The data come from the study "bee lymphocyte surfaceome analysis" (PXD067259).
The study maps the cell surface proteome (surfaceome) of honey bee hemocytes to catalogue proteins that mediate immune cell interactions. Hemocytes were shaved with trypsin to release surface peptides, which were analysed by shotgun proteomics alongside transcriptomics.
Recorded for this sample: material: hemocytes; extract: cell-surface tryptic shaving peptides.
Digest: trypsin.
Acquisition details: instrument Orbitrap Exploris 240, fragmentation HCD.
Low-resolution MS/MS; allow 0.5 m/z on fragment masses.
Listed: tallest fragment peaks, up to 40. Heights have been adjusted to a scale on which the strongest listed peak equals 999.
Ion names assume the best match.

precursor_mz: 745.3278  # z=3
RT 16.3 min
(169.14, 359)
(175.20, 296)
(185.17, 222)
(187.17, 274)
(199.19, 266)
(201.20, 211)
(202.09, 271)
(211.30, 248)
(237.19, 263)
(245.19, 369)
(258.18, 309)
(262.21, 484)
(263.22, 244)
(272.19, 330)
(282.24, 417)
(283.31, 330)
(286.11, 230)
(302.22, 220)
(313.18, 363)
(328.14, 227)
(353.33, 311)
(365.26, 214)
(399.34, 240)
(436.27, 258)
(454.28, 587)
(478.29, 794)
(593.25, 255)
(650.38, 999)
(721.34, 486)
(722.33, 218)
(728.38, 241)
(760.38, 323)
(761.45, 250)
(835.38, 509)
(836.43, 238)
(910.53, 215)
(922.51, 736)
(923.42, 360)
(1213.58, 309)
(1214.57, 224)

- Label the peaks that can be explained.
  175.20 [y1 +R], 262.21 [y2 +S], 478.29 [y4 +SE], 593.25 [y5 +D], 650.38 [y6 +G], 721.34 [y7 +A], 835.38 [y8 +N], 169.14 [b2 +AP], 282.24 [b3 +L], 353.33 [b4 +A], 454.28 [b5 +T], 910.53 [b9], 1213.58 [b12 +TSD], 245.19 [y2-NH3], 436.27 [b5-H2O], 922.51 [y9 or b19 2+], 722.33 [y7 iso1], 836.43 [y8 iso1], 1214.57 [b12 iso1]

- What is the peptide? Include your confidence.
  1. APLATPDDETSDVSNAGDSESR [very high]

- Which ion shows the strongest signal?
  The peak at m/z 650.38 belongs to y6, i.e. the last 6 residues (GDSESR), charge 1+.

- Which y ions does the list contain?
  y1, y2, y4, y5, y6, y7 and y8.

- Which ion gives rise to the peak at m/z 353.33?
  The annotation at m/z 353.33 is b4, which stands for the first 4 residues (APLA), charge 1+.

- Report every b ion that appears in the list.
  b2, b3, b4, b5, b9 and b12.